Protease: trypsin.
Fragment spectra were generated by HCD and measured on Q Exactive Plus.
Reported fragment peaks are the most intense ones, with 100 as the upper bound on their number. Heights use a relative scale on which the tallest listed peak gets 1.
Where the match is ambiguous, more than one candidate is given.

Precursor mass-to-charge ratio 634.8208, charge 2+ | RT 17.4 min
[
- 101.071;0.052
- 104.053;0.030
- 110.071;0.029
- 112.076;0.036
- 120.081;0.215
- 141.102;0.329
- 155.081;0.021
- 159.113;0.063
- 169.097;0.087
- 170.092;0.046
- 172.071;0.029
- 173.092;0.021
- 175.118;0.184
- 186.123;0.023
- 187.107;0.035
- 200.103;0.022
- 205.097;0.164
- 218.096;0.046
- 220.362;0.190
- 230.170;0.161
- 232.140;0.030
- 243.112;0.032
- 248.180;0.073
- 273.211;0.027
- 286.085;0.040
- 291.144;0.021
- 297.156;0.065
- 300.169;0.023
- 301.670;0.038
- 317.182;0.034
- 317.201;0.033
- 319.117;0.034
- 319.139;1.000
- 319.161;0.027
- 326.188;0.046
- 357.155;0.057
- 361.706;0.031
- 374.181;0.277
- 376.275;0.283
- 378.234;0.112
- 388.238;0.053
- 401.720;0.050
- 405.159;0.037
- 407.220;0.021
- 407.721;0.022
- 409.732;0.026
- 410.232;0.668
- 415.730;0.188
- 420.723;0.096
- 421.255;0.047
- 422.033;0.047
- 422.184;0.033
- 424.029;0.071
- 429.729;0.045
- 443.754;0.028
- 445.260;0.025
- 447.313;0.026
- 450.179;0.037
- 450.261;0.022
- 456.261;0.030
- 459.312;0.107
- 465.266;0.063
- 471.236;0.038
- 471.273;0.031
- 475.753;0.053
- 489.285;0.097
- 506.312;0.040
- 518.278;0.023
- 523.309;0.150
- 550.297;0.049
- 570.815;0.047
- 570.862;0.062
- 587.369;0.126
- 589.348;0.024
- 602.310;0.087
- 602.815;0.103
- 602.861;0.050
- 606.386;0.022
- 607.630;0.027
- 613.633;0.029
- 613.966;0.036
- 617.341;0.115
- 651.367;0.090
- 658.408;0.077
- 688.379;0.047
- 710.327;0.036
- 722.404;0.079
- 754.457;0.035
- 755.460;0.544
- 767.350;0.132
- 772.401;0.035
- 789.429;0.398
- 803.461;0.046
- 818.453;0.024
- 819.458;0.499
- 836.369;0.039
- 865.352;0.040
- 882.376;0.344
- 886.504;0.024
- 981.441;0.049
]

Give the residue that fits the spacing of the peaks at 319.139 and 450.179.
The peaks are 131.040 apart, matching methionine (M) with residue mass 131.040.

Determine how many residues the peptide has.
9 residues.

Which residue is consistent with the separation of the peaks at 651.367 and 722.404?
Peak-to-peak difference 71.037; matches alanine (A), residue mass 71.037.

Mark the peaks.
b3+ 319.14
y5++ 410.23
y5-CH4SO+ 755.46
y5+ 819.46
y1+ 376.28
immonium F 120.08
b2+ 205.10
intact tag 230.17
y2+ 523.31
y3-CH4SO+ 587.37
y5-CH4SO++ 378.23
y2-CH4SO+ 459.31
parent-CH4SO++ 602.82
y3+ 651.37
y4+ 722.40
y4-CH4SO+ 658.41
int. PAQ 297.16
y6++ 475.75
immonium Q 101.07
y5-NH3++ 401.72
b4+ 450.18
a4+ 422.18
y4++ 361.71
immonium M 104.05
y6-CH4SO++ 443.75
y6-CH4SO+ 886.50
a3+ 291.14

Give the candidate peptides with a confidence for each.
- FGNMPAQM(+15.99)K(+229.16) [0.99]

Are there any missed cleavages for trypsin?
Missed cleavages: none.

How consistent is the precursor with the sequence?
Calculated m/z: 634.8201; error: +1.1 ppm.

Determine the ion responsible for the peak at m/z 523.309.
The signal at m/z 523.309 is annotated y2+: the last 2 residues (MK), charge 1+.